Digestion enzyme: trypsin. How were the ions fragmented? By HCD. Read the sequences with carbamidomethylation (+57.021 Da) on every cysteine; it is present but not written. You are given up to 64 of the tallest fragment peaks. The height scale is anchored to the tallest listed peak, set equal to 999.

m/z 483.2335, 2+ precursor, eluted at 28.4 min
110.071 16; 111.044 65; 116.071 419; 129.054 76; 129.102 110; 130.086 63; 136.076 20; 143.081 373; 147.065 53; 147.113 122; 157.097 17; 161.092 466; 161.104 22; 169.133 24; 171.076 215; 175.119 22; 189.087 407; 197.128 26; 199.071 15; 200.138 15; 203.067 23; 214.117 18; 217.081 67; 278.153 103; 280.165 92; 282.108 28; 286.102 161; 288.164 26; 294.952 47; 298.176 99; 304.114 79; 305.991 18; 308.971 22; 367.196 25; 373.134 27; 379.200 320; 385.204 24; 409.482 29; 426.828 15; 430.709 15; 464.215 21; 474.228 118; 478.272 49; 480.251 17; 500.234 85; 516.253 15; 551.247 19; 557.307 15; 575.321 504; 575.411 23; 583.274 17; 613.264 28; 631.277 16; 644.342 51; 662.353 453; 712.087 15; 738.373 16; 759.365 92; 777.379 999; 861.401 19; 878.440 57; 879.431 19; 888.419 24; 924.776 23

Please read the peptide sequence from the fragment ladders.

For the precursor at m/z 483.2335 in charge state 2+, the neutral mass is 964.452 Da.

With water plus a proton (19.018) as the starting point, the y ladder from the C-terminus reads:
y1 147.113: +128.095 = K
y2 278.153: +131.040 = M
y3 379.200: +101.047 = T
y4 478.272: +99.072 = V
y5 575.321: +97.049 = P
y6 662.353: +87.032 = S
y7 777.379: +115.026 = D
From the end of the y ladder to the whole peptide (MH+): 188.08 = tentatively G + M, or S + T, order unknown

Beginning at a proton (1.007), read the b ions from the N-terminus:
b2 189.087: +188.080 = tentatively G + M, or S + T, order unknown
b3 304.114: +115.027 = D

Putting the steps together: [gap 188.080]DSPVTMK. This is not a full sequence.

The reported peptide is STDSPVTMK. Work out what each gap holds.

ST accounts for the 188.080 gap (calc. 188.080).
Peptide mass: 964.454 Da (calculated).

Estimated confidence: confident, 99%
What each peak is:
  129.102 y1-H2O
  130.086 y1-NH3
  147.113 y1
  161.092 a2
  169.133 int PV-CO
  171.076 b2-H2O
  189.087 b2
  197.128 int PV
  199.071 int TD-H2O
  203.067 int DS
  217.081 int TD
  278.153 y2
  280.165 int PVT-H2O
  286.102 b3-H2O
  288.164 y5++
  298.176 int PVT
  304.114 b3
  373.134 b4-H2O
  379.200 y3
  430.709 y8-H2O++
  474.228 prec-H2O++
  478.272 y4
  557.307 y5-H2O
  575.321 y5
  644.342 y6-H2O
  662.353 y6
  759.365 y7-H2O
  777.379 y7
  861.401 y8-NH3